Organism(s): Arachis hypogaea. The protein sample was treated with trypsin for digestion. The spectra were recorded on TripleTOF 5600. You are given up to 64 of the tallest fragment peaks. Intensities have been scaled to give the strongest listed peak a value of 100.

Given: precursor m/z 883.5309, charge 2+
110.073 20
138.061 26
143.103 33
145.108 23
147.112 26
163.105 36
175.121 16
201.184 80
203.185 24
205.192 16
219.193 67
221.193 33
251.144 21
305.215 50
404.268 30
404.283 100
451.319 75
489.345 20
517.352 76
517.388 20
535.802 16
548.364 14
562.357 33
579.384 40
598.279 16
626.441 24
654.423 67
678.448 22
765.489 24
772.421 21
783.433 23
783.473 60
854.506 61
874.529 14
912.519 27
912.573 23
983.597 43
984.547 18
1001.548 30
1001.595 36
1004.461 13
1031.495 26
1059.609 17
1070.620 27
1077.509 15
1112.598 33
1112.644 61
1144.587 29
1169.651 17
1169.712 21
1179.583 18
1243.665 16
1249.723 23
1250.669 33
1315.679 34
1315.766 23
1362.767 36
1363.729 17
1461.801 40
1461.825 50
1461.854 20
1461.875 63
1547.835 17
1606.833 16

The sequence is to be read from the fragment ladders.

With a charge of 2+, the precursor at m/z 883.5309 amounts to 1765.047 Da as a neutral molecule.

The y series is read from the C-terminus and starts from water plus a proton (19.018):
y1 451.319: +432.301 = K(+304.21)
y2 579.384: +128.065 = Q
y3 678.448: +99.064 = V
y4 765.489: +87.041 = S
y6 983.597: +218.108 = maybe A + F; order not shown
y7 1112.644: +129.047 = E
y9 1362.767: +250.123 = maybe H + L/I; order not shown
The gap from the last y ion to the whole peptide (MH+) is 403.29, which corresponds to V with the terminal +304.21

Here is the b series, read from the N-terminus and starting from a proton (1.007):
b1 404.283: +403.276 = V with the terminal +304.21
b3 654.423: +250.140 = maybe H + L/I; order not shown
b4 783.473: +129.050 = E
b5 854.506: +71.033 = A

The complement of y 765.489 lies 147.07 from b 854.506: F

These steps get as far as [iTRAQ8plex]-V(250.140 Da)EAFSVQK[iTRAQ8plex], leaving the gaps open.

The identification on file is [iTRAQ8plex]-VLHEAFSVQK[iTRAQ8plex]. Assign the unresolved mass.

250.140 Da is LH, whose residues add up to 250.143.
The peptide's calculated mass is 1765.035 Da.

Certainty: 99%
Identified fragments: 451.319 -> y1, 579.384 -> y2, 678.448 -> y3, 765.489 -> y4, 983.597 -> y6, 1112.644 -> y7, 1362.767 -> y9, 404.283 -> b1, 654.423 -> b3, 783.473 -> b4, 854.506 -> b5, 562.357 -> y2-NH3, 535.802 -> b7-H2O++, 1169.651 -> b8-H2O, 626.441 -> a3, 874.529 -> precursor-H2O++, 110.073 -> imm. H, 305.215 -> tag ion